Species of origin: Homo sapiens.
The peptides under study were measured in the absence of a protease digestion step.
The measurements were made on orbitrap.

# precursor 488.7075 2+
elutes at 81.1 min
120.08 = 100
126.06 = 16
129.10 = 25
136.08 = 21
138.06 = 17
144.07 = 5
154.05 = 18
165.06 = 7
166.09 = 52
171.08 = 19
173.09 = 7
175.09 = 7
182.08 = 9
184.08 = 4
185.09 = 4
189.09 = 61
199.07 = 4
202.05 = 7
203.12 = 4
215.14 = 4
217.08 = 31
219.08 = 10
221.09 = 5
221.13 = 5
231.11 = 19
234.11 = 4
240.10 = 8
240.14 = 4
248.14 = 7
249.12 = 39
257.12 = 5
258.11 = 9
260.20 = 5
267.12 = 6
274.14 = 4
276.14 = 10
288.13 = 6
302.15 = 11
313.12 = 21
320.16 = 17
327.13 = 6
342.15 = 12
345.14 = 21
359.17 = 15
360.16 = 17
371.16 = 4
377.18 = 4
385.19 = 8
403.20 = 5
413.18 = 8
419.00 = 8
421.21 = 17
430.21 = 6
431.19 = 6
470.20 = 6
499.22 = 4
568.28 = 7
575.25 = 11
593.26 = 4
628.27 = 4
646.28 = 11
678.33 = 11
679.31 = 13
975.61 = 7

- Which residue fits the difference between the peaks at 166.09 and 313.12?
  For a gap of 147.03, the match is methionine (M) with oxidation, with residue mass 147.04.

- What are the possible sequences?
  #1 SEQFTAM(ox)F [99%]

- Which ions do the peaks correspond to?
  166.09 y1, 313.12 y2, 217.08 b2, 345.14 b3, 593.26 b5, 249.12 y2-64, 320.16 y3-64, 421.21 y4-64, 568.28 y5-64, 199.07 b2-18, 327.13 b3-18, 575.25 b5-18, 646.28 b6-18, 189.09 a2, 359.17 internal QFT-18, 377.18 internal QFT, 120.08 F immonium

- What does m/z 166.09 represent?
  The signal at m/z 166.09 corresponds to y1, namely the last residue (F), charge 1+.

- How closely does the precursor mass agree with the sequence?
  That is an error of -0.3 ppm, since the calculated m/z is 488.7077.

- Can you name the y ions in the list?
  y1 and y2.